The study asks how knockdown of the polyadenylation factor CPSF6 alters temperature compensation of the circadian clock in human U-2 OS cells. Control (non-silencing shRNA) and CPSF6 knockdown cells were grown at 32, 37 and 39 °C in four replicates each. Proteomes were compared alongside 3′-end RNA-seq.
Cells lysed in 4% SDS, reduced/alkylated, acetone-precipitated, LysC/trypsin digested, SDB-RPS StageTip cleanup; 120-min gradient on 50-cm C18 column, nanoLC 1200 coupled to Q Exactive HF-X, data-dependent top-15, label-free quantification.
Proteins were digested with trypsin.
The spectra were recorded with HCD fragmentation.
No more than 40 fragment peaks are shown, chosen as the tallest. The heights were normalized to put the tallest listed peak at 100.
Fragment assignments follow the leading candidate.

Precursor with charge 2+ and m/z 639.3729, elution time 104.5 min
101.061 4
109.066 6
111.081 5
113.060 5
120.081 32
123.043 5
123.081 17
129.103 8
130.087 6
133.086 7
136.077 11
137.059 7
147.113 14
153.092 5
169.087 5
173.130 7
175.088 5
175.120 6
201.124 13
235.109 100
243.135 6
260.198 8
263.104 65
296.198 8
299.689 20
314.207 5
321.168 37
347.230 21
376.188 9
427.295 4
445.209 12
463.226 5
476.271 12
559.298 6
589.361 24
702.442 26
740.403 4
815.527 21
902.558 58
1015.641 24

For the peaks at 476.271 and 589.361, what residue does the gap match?
Observed difference: 113.090. Matching residue: leucine or isoleucine (L/I). Residue mass: 113.084.

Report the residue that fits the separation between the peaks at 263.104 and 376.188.
Peak-to-peak difference 113.084; matches leucine or isoleucine (L/I), residue mass 113.084.

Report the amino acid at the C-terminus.
Lysine (K).

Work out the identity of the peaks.
235.109 = a2; 263.104 = b2; 902.558 = y8; 120.081 = imm(F); 702.442 = y6; 1015.641 = y9; 589.361 = y5; 347.230 = y3; 815.527 = y7; 147.113 = y1; 201.124 = internal-LS; 445.209 = b4-H2O; 476.271 = y4; 376.188 = b3; 296.198 = internal-LSL-H2O; 129.103 = y1-H2O; 260.198 = y2; 173.130 = internal-LS-CO; 130.087 = y1-NH3; 243.135 = internal-LE; 314.207 = internal-LSL; 463.226 = b4; 427.295 = internal-LSLL

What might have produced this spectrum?
DFLSLLLESLK - very strong, 99%

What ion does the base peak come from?
The peak at m/z 235.109 belongs to a2, i.e. the first 2 residues (DF), charge 1+, minus CO.

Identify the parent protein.
Transmembrane protein 39A (TMEM39A, Q9NV64), residues 239 to 249.

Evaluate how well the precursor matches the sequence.
Referenced to the computed m/z of 639.3712, the error is +2.7 ppm.

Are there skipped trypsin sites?
Zero missed sites.